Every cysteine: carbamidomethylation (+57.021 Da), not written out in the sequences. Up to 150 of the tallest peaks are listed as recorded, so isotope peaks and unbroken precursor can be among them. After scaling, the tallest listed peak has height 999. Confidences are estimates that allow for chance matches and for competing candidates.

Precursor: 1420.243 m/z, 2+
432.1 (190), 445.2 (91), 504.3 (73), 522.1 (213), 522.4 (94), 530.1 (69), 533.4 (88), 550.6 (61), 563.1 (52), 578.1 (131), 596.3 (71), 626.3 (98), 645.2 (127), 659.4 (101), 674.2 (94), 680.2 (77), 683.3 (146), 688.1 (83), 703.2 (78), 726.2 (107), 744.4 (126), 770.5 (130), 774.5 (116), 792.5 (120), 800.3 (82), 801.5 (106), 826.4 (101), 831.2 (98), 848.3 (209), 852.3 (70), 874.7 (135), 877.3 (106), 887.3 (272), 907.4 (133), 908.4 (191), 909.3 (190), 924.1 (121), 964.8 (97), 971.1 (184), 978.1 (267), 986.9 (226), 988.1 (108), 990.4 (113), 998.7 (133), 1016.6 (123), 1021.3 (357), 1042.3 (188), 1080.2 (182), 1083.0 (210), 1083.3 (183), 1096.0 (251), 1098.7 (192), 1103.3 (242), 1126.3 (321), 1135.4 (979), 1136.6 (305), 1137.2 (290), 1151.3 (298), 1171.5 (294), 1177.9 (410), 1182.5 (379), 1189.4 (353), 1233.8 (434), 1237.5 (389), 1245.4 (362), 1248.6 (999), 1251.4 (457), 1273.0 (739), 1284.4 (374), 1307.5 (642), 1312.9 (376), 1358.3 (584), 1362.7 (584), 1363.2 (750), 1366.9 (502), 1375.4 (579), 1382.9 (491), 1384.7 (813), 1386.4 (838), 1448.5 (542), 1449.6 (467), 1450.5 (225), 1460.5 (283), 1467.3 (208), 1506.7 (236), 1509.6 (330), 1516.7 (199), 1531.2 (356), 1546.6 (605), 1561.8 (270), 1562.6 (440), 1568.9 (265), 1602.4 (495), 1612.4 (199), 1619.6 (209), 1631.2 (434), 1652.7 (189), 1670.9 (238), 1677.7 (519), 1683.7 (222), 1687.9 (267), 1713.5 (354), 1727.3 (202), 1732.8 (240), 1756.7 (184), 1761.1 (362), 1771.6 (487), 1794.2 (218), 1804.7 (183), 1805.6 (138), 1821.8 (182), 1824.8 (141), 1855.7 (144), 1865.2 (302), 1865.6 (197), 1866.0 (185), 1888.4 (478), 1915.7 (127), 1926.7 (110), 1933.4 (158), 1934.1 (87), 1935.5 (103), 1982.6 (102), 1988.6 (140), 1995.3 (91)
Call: VVAVFDLGGGTFDISILDIDNGVFEVK
Estimated confidence: very likely
Share of listed intensity explained: 15% | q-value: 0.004 | Protein's organism: Saccharomyces cerevisiae | Precursor neutral mass: 2838.471 Da | Order not fixed by the main ion series: V1-L7, G9-T11, F12-D13, S15-I16, D18-I19, N21-V23, F24-K27
Peak assignments:
1248.6,y11
1135.4,y10
1448.5,y13
1449.6,y13 isotope
1136.6,y10 isotope
1460.5,b15-H2O
887.3,a10
1561.8,y14
522.1,y4
907.4,y8
744.4,b7
1016.6,b11
792.5,y7
726.2,b7-H2O
801.5,b8
504.3,y4-H2O

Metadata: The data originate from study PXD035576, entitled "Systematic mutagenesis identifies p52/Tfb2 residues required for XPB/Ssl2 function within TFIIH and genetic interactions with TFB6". Sample from Saccharomyces cerevisiae. Experimental condition: material: Rad3-protein A immunoprecipitate (TFIIH) from whole-cell extract; medium: CSM minus leucine; extract: IgG pull-down, TEV elution, trypsin digest. Digestion enzyme: trypsin. Instrument: Orbitrap Eclipse. MS2 resolution: low (0.5 m/z tolerance).